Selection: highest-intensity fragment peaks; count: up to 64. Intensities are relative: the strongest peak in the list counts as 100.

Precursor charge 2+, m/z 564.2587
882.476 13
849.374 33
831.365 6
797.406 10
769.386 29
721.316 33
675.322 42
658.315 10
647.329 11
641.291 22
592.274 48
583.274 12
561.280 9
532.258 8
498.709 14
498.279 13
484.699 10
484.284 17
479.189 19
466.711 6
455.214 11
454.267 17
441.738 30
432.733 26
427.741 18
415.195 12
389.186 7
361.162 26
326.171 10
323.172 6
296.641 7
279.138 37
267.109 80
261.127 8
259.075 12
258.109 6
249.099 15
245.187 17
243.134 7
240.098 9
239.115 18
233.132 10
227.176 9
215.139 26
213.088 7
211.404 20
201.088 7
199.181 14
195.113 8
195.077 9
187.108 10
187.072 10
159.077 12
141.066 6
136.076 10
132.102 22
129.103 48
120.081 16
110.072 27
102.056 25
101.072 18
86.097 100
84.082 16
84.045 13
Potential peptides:
- HEPDIEQM(+15.99)L | 99%
Mods: oxidation on M8; Formula: C47H74N12O18S; Theoretical neutral mass: 1126.4965 Da; Error: +5.6 ppm; Matched intensity: 56%; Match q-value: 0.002; Protein's organism: Homo sapiens
Matched peaks:
132.102	y1
279.138	y2
267.109	b2
479.189	b4
240.098	b4++
592.274	b5
296.641	b5++
721.316	b6
361.162	b6++
849.374	b7
498.709	b8++
215.139	y2-CH4SO
261.127	y2-H2O
389.186	y3-H2O
797.406	y7-CH4SO
249.099	b2-H2O
831.365	b7-H2O
239.115	a2
532.258	parent-CH4SO++
213.088	PD internal
243.134	IE internal
258.109	EQ internal
326.171	PDI internal
455.214	EPDI internal
583.274	PDIEQ internal
84.045	immonium E-H2O
86.097	immonium L/I
101.072	immonium Q
102.056	immonium E
110.072	immonium H
Apparently also in the isolation window: REEPEKIIL (2+), giving y2 245.187, b3 415.195, b5 641.291, b6 769.386, b7 882.476

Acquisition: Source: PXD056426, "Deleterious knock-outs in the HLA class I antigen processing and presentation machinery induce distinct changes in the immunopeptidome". Taxon: Homo sapiens. Sample conditions: strain: HAP1; material: cultured cells; extract: HLA class I immunopeptides (W6/32 immunoprecipitation). Sample preparation did not include digestion with a protease. Note that the data were acquired on Q Exactive HF with HCD fragmentation.